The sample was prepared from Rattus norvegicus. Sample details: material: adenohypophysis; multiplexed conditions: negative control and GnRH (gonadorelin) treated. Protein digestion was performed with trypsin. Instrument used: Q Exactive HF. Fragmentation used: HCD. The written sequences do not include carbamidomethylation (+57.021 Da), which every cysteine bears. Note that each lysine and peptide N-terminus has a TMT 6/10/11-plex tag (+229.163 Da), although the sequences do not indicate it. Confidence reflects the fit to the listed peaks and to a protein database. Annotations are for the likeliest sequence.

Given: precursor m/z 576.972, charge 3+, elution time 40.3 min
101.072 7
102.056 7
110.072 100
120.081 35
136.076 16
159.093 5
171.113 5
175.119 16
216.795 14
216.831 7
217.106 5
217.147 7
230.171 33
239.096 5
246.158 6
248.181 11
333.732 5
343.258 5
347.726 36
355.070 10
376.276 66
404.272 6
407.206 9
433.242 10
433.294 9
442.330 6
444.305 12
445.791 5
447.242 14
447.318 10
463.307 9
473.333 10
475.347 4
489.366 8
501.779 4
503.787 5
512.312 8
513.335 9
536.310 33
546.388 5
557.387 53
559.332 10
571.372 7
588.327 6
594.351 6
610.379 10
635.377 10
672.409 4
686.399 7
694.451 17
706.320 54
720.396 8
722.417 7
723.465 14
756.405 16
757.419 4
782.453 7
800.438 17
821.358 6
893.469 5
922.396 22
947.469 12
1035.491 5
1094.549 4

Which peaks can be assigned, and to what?
175.119: y1 +R
407.206: y3 +MT
706.320: y6 +PSD
821.358: y7 +D
922.396: y8 +T
1035.491: y9 +I
343.258: b1 +I
444.305: b2 +T
557.387: b3 +L
694.451: b4 +H
347.726: b4²⁺
404.272: b5²⁺ +I
512.312: b7²⁺ +TD
445.791: b6-H2O²⁺
110.072: H immonium
230.171: intact tag

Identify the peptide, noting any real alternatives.
ITLHITDPSDMTR, probability 90%

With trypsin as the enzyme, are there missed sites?
No missed cleavages.

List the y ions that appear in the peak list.
y1, y3, y6, y7, y8 and y9.

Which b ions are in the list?
b1, b2, b3, b4, b5 and b7.